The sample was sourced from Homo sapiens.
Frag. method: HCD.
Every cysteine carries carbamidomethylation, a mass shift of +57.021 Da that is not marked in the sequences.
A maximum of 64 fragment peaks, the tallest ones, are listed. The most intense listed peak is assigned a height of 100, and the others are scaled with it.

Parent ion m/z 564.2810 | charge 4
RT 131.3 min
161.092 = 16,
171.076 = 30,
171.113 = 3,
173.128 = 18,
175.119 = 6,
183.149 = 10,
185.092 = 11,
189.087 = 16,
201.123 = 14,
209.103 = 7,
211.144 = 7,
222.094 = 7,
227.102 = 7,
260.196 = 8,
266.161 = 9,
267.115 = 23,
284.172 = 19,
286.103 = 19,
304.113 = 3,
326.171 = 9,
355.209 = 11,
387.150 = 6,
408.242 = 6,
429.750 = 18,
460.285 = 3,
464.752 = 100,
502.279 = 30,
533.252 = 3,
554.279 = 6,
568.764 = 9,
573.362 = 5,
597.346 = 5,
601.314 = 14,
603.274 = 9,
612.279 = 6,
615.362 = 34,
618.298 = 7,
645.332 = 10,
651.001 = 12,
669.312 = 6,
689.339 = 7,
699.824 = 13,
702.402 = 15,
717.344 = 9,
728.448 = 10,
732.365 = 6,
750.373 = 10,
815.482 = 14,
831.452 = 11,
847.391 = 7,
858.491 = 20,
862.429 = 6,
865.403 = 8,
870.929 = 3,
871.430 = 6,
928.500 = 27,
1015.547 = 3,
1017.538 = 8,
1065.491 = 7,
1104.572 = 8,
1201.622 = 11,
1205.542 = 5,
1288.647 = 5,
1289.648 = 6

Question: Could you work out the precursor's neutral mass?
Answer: The m/z less the proton mass (1.00728), all multiplied by 4, is 2253.095 Da.

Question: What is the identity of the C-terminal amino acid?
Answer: Residue: lysine (K).

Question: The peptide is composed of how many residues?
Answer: The peptide has 21 residues.

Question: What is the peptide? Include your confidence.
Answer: STDPLVDHTSPSSDSLLFAHK (firm, 99%)

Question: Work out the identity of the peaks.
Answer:
284.172,y2
355.209,y3
502.279,y4
615.362,y5
728.448,y6
815.482,y7
408.242,y7^2+
1017.538,y9
1104.572,y10
1201.622,y11
601.314,y11^2+
1288.647,y12
870.929,y16^2+
651.001,y18^3+
689.339,y19^3+
189.087,b2
304.113,b3
865.403,b8
266.161,y2-H2O
862.429,y16-NH3^2+
171.076,b2-H2O
286.103,b3-H2O
847.391,b8-H2O
161.092,a2
326.171,internal DPL
387.150,internal PSSD
871.430,y16^2+ iso1
1289.648,y12 iso1

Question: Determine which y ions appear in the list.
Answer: y2, y3, y4, y5, y6, y7, y9, y10, y11, y12, y16, y18 and y19.

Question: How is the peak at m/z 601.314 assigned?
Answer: mz=601.314; ion=y11^2+; description=the last 11 residues (PSSDSLLFAHK), charge 2+

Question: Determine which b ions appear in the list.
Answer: b2, b3 and b8.